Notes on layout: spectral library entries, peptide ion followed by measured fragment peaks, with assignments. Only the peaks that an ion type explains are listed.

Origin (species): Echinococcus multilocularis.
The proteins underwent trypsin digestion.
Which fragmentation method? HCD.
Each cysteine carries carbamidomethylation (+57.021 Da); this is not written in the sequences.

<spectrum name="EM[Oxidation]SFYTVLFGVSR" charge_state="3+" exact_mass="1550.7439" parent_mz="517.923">
<mzs>112.09 120.08 129.10 136.08 157.10 158.09 173.13 175.12 183.11 185.16 187.11 201.12 205.10 207.11 213.09 213.16 233.17 235.07 235.11 245.12 259.07 261.16 262.15 277.09 318.18 346.11 361.22 364.12 382.14 400.23 401.22 418.24 493.17 511.19 548.28 565.31 678.39 711.30 757.29 777.45 856.35</mzs>
<intensities>3 100 18 38 4 10 5 33 4 6 3 6 7 5 4 5 12 4 4 17 8 4 7 7 5 13 8 3 3 3 4 70 11 4 5 77 35 4 9 4 3</intensities>
<ion>"imm(R-NH3)" "imm(F)" "int GV-CO" "imm(Y)" "int GV" "y1-NH3+" "int TV-CO" "y1+" "int TV-H2O" "int VL-CO" "int VS" "int TV" "int FG" "int SF-CO" "b2-CH4SO+" "int VL" "int LF-CO" "int M[Oxidation]S" "int SF" "y2-NH3+" "b2-H2O+" "int LF" "y2+" "b2+" "int LFG" "b3-H2O+" "y3+" "b3+" "int M[Oxidation]SF" "y4-H2O+" "y4-NH3+" "y4+" "b4-H2O+" "b4+" "y5-NH3+" "y5+" "y6+" "b6-CH4SO+" "b6-H2O+" "y7+" "b7-H2O+"</ion>
</spectrum>
Conf.: 0.99

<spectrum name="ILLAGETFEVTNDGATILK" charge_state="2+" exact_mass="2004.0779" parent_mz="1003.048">
<mzs>147.11 157.13 183.11 185.13 187.07 187.14 197.13 199.18 201.12 215.14 221.13 227.18 242.15 242.19 249.12 258.11 260.20 270.11 277.12 288.12 298.21 340.26 343.20 355.23 359.16 371.19 373.28 376.19 378.17 411.30 474.33 545.37 602.39 680.40 698.41 717.41 831.46 932.50 1031.57 1142.60 1160.62 1307.68 1408.73 1594.79 1665.83 1778.93</mzs>
<intensities>11 6 2 9 5 3 4 57 2 4 3 100 10 3 4 8 14 3 4 6 11 33 7 9 6 13 6 3 4 6 13 4 26 4 2 9 14 43 26 5 24 21 20 14 7 2</intensities>
<ion>"y1+" "int LA-CO" "int VT-H2O" "int LA" "int GE" "int TI-CO" "int TI-H2O" "a2+" "int VT" "int TI" "int TF-CO" "b2+" "int LAG" "y2-H2O+" "int TF" "int AGE" "y2+" "int GET-H2O" "int FE" "int GET" "int LLA" "b3+" "int GATI" "int LLAG" "int AGET" "int LAGE" "y3+" "int FEV" "int ETF" "b4+" "y4+" "y5+" "y6+" "b7-H2O+" "b7+" "y7+" "y8+" "y9+" "y10+" "y11-H2O+" "y11+" "y12+" "y13+" "y15+" "y16+" "y17+"</ion>
</spectrum>
Conf.: 0.99

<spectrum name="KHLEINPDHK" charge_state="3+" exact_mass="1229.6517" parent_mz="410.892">
<mzs>86.10 87.06 102.06 110.07 129.10 130.09 147.11 239.62 248.63 249.13 266.16 284.17 350.15 362.18 379.25 380.19 381.19 399.21 478.24 490.28 491.26 496.25 508.29 610.29 621.37</mzs>
<intensities>100 12 14 51 71 11 18 7 5 11 21 26 12 4 6 6 4 5 8 8 7 30 11 4 5</intensities>
<ion>"imm(L/I)" "imm(N)" "imm(E)" "imm(H)" "y1-H2O+" "y1-NH3+" "y1+" "y4-H2O++" "y4++" "b2-NH3+" "b2+" "y2+" "int PDH" "int HLE-H2O" "b3+" "int HLE" "y3-H2O+" "y3+" "y4-H2O+" "b4-H2O+" "b4-NH3+" "y4+" "b4+" "y5+" "b5+"</ion>
</spectrum>
Conf.: 0.99

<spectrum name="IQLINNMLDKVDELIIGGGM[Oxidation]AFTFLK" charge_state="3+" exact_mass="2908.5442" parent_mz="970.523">
<mzs>201.12 214.15 215.10 225.12 227.17 228.13 229.09 229.12 242.15 243.13 244.13 245.08 246.09 249.12 260.20 355.23 358.16 359.17 360.13 407.26 468.32 472.24 473.21 508.31 655.38 679.37 699.37 726.41 763.89 810.42 814.42 820.43 827.45 866.47 923.50 980.52 987.49 1038.51 1044.52 1055.57 1093.61 1157.61 1270.67 1282.72 1398.73 1526.79</mzs>
<intensities>7 11 5 15 12 7 10 8 100 5 6 8 6 8 17 53 13 12 11 18 15 6 12 28 15 10 14 12 16 8 10 6 11 9 32 71 25 10 67 5 34 40 8 7 6 8</intensities>
<ion>"int LD-CO" "a2+" "int VD" "b2-NH3+" "int LI" "int IN" "int NN" "int LD" "b2+" "int EL" "int DK" "int DE" "int NM" "int FT" "y2+" "b3+" "int DEL" "int NML" "int NNM" "y3+" "b4+" "int KVDE" "int INNM" "y4+" "y5+" "b6-NH3+" "b12++" "y6+" "b13++" "b7-NH3+" "y15++" "b14++" "b7+" "y8-CH4SO+" "b8-NH3+" "y10-CH4SO+" "y9+" "b9-NH3+" "y10+" "b9+" "y11-CH4SO+" "y11+" "y12+" "b11+" "y25++" "b13+"</ion>
</spectrum>
Conf.: 0.99

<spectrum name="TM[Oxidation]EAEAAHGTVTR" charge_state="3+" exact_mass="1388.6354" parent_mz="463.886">
<mzs>102.06 110.07 112.09 158.09 173.09 175.12 183.08 185.09 195.09 201.09 209.10 231.08 249.09 259.14 272.12 276.17 277.09 280.14 312.12 314.13 326.68 330.13 335.69 348.12 371.20 375.23 378.13 406.72 442.55 462.24 471.25 476.29 497.75 506.76 515.29 516.28 533.30 562.28 571.28 652.36 653.34 656.29 670.36 741.40 812.44 941.48 1012.53</mzs>
<intensities>12 88 3 3 12 21 14 32 4 28 3 6 23 8 7 6 7 3 12 5 6 6 50 5 15 7 4 16 8 17 17 15 3 23 6 3 100 20 24 3 3 3 43 25 21 10 4</intensities>
<ion>"imm(E)" "imm(H)" "imm(R-NH3)" "y1-NH3+" "int EA-CO" "y1+" "int EA-H2O" "b2-CH4SO+" "int HG" "int EA" "int AH" "b2-H2O+" "b2+" "y2-NH3+" "int AEA" "y2+" "int M[Oxidation]E" "int AAH" "int EAE-H2O" "b3-CH4SO+" "y6-H2O++" "int EAE" "y6++" "int M[Oxidation]EA" "y7++" "y3+" "b3+" "y8++" "precursor-CH4SO+++" "y9-H2O++" "y9++" "y4+" "y10-H2O++" "y10++" "y5-H2O+" "y5-NH3+" "y5+" "y11-H2O++" "y11++" "y6-H2O+" "y6-NH3+" "b7-CH4SO+" "y6+" "y7+" "y8+" "y9+" "y10+"</ion>
</spectrum>
Conf.: 0.99